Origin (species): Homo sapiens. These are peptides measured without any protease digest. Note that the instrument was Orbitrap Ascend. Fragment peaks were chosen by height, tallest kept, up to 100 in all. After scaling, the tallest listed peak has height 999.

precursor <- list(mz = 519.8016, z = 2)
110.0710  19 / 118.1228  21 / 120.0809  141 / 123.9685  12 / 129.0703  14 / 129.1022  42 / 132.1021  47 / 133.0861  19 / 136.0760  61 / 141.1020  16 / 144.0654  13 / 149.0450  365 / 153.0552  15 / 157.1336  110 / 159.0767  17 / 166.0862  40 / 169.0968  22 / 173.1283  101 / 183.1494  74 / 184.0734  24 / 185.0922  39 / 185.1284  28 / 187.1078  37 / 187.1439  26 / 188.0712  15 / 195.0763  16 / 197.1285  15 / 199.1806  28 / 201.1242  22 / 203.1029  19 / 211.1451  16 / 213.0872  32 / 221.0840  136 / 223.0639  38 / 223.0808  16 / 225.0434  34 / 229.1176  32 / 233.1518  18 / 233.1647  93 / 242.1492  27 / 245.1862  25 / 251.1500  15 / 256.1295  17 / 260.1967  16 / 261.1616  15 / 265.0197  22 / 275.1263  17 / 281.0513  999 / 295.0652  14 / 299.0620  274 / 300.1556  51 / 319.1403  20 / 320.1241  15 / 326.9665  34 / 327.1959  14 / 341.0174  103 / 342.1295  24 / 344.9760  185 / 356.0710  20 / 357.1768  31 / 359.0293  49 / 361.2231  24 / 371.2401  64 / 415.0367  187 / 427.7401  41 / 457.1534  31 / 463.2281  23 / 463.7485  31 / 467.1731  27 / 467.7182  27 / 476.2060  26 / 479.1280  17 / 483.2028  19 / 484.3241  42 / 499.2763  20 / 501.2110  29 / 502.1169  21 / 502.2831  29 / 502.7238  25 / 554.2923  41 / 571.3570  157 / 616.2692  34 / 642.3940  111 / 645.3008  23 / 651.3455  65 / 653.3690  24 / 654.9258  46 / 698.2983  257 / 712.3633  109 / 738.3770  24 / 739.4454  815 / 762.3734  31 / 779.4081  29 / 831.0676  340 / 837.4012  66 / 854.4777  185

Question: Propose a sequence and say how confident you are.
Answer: ALDPASLPRV
Confidence: 99%

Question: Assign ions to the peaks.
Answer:
* 157.1336 = a2
* 185.1284 = b2
* 256.1295 = int PAS
* 300.1556 = b3
* 361.2231 = y7-H2O(2+)
* 371.2401 = y3
* 427.7401 = y8(2+)
* 484.3241 = y4
* 571.3570 = y5
* 642.3940 = y6
* 739.4454 = y7
* 854.4777 = y8